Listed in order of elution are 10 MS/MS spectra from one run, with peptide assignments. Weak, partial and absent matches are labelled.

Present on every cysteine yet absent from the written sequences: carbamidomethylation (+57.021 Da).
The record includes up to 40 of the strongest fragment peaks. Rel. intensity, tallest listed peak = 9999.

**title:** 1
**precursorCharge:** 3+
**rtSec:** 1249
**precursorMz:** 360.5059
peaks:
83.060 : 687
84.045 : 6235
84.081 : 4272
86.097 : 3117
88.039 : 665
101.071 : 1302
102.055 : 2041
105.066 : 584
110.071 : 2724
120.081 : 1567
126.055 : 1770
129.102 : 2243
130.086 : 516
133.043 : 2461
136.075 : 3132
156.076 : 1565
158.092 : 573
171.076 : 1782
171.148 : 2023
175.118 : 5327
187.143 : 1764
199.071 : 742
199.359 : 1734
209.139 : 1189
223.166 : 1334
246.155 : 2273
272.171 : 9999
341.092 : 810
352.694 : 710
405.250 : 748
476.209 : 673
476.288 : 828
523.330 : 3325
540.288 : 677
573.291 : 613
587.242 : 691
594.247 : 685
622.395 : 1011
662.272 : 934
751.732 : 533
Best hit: none found

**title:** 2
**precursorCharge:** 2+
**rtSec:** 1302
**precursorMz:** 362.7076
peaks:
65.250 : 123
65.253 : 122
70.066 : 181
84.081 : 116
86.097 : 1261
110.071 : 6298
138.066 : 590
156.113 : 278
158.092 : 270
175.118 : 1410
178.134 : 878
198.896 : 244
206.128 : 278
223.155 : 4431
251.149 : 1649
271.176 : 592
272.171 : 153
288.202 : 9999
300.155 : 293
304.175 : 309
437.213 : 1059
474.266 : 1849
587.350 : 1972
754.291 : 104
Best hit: no peptide assigned

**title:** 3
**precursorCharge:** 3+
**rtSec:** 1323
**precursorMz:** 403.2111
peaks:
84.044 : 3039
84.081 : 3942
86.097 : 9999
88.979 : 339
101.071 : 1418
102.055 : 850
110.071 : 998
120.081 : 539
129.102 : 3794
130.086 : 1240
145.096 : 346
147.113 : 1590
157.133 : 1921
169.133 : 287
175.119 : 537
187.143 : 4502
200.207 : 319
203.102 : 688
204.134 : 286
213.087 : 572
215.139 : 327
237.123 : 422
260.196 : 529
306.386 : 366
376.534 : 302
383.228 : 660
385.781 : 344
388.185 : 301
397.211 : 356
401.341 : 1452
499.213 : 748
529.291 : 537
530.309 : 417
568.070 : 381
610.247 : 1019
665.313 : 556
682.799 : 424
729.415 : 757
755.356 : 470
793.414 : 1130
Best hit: LATEKEM(+15.99)ELK - toss-up, 60% or something unlisted - toss-up, 40%
Annotated peaks: 84.044 -> Imm-E-H2O, 84.081 -> Imm-K-NH3, 86.097 -> Imm-L/I, 102.055 -> Imm-E, 129.102 -> y(1)-H2O, 130.086 -> y(1)-NH3, 147.113 -> y(1), 157.133 -> a(2), 260.196 -> y(2), 397.211 -> y(6)²⁺, 665.313 -> y(5), 729.415 -> y(6)-CH4SO, 793.414 -> y(6)

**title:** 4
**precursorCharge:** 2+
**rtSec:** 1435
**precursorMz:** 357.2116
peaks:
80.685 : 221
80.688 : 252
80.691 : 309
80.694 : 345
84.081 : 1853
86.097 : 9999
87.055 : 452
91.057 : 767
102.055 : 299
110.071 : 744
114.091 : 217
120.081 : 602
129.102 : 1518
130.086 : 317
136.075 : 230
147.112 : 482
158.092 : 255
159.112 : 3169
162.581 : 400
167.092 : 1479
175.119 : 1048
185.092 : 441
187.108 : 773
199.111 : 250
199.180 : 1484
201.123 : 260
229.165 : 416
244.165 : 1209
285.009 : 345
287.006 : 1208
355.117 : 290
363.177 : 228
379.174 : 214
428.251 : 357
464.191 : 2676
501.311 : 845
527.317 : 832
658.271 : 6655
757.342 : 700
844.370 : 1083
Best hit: IIDAGPK - long shot, 25% or something unlisted - likely, 75%
Annotated peaks: 84.081 -> Imm-K-NH3, 86.097 -> Imm-L/I, 129.102 -> y(1)-H2O, 130.086 -> y(1)-NH3, 147.112 -> y(1), 199.180 -> a(2), 244.165 -> y(2)

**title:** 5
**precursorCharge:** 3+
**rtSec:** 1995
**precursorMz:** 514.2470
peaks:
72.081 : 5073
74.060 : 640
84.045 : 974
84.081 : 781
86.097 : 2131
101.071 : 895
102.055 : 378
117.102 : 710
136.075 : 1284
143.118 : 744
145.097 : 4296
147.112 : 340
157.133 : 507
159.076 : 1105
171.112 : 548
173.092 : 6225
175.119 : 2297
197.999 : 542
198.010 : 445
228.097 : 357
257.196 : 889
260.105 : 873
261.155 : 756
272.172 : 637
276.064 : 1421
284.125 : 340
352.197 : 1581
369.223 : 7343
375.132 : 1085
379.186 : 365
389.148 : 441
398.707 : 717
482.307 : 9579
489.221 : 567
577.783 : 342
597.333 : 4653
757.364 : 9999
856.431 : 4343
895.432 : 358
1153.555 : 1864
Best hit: ASSAAPTYFRPCGR - toss-up, 50% or something unlisted - toss-up, 50%
Annotated peaks: 74.060 -> Imm-T, 136.075 -> Imm-Y, 159.076 -> b(2), 175.119 -> y(1), 228.097 -> b(3)-H2O, 489.221 -> y(4), 1153.555 -> y(9)
Looks chimeric with: TAVCDIPPR (2+), giving 173.092 -> b(2), 272.172 -> y(2), 369.223 -> y(3), 482.307 -> y(4), 597.333 -> y(5), 757.364 -> y(6), 856.431 -> y(7)

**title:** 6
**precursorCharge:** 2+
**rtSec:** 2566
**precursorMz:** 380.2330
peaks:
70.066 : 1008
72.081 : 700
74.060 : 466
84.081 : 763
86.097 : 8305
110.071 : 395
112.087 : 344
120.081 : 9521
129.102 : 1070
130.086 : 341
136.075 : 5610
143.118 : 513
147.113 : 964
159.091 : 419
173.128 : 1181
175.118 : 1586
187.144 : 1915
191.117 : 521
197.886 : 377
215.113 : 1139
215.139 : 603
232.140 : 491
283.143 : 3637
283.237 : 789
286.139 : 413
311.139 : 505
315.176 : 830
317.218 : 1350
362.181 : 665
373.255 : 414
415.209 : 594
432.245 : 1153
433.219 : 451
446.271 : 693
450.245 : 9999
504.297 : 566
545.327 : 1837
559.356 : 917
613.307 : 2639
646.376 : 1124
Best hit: TLIDGLK - likely, 65% or TIIDGLK - long shot, 5% or something unlisted - long shot, 30%
Annotated peaks (first sequence): 74.060 -> a(1), 84.081 -> Imm-K-NH3, 86.097 -> Imm-L/I, 129.102 -> y(1)-H2O, 130.086 -> y(1)-NH3, 147.113 -> y(1), 187.144 -> a(2), 215.139 -> b(2), 286.139 -> internal IDG, 317.218 -> y(3), 432.245 -> y(4), 545.327 -> y(5)

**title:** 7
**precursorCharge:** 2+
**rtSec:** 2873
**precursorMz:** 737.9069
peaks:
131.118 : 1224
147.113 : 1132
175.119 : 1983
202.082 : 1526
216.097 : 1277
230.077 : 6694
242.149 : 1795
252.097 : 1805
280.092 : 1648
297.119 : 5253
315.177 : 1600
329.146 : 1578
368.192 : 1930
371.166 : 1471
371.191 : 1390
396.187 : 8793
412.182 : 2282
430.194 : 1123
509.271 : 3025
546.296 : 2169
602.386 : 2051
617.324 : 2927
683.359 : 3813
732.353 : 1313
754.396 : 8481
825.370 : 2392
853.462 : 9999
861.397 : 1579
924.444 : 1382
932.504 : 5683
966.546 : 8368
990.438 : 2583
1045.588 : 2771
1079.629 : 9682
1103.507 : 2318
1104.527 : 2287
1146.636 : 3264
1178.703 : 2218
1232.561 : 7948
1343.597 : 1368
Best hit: TIFFLSFPFLSR - toss-up, 45% or something unlisted - toss-up, 55%
Annotated peaks: 175.119 -> y(1), 509.271 -> b(4), 853.462 -> y(7), 966.546 -> y(8)
Looks chimeric with: IQELEEDLEAER (2+), giving 242.149 -> b(2), 371.191 -> b(3), 617.324 -> y(5), 732.353 -> y(6), 861.397 -> y(7), 990.438 -> y(8), 1232.561 -> y(10)

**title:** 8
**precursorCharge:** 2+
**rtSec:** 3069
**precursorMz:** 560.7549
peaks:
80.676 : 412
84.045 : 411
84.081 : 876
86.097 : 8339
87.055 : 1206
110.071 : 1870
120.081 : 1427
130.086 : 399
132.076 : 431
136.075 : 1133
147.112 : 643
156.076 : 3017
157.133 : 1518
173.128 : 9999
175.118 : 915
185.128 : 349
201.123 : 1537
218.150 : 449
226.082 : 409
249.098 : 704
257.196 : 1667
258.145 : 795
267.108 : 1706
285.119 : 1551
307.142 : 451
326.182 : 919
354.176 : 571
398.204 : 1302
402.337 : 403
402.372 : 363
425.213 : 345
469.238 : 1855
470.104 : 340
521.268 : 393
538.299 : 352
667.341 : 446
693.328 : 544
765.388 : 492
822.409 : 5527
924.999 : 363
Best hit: no confident match

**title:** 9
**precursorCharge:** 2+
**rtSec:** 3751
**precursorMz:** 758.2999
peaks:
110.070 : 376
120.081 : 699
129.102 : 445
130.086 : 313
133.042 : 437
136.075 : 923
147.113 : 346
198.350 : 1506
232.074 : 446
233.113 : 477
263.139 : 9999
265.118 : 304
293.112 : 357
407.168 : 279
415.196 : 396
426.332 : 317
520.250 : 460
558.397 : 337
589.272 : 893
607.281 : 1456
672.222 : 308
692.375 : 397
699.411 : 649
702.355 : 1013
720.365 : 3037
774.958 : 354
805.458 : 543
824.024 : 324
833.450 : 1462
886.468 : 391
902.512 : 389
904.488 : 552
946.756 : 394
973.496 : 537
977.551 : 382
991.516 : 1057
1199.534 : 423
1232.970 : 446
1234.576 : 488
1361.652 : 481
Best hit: ACVEESWYEEDV - toss-up, 45% or something unlisted - toss-up, 55%
Annotated peaks: 133.042 -> Imm-C(cam), 136.075 -> Imm-Y, 232.074 -> b(2), 233.113 -> y(2)

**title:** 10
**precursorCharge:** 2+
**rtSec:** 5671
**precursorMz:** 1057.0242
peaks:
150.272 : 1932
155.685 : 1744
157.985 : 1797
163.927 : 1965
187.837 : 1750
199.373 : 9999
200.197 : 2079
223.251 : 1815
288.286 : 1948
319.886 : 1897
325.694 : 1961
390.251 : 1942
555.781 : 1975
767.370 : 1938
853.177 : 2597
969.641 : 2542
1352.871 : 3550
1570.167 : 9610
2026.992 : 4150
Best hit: none found

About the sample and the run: Sample from Schistosoma mansoni. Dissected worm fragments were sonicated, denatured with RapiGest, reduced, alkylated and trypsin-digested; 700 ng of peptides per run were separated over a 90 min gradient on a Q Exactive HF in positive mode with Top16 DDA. Sample details: material: esophageal fragment of adult worm; time: adult, 45 days after mouse infection. Digestion was done with trypsin. The experiment used Q Exactive HF as its mass spectrometer.